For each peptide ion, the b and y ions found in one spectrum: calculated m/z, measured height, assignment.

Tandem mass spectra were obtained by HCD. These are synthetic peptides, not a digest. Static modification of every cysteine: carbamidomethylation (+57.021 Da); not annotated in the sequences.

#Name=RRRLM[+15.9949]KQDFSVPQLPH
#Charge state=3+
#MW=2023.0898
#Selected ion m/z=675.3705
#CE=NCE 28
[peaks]
* 156.077,59 y1
* 253.130,100 y2
* 366.214,5 y3
* 494.272,3 y4
* 550.809,12 b8++
* 591.325,13 y5
* 717.393,15 b11++
* 765.920,3 b12++
* 829.949,24 b13++
* 886.491,61 b14++
* 924.494,3 y8

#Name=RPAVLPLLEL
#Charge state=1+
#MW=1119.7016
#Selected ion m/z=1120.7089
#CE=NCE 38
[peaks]
* 254.161,33 b2
* 325.198,36 b3
* 424.267,65 b4
* 537.351,55 b5
* 584.365,58 y5
* 860.572,27 b8
* 989.614,100 b9

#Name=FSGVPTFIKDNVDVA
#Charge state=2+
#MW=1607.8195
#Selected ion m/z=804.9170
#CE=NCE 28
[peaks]
* 189.123,9 y2
* 235.108,18 b2
* 292.129,40 b3
* 391.198,33 b4
* 609.822,24 y11++
* 710.859,11 b13++
* 760.384,15 y7
* 760.393,15 b14++
* 1020.536,8 y9
* 1121.584,4 y10
* 1218.636,100 y11
* 1305.684,5 b12
* 1420.711,7 b13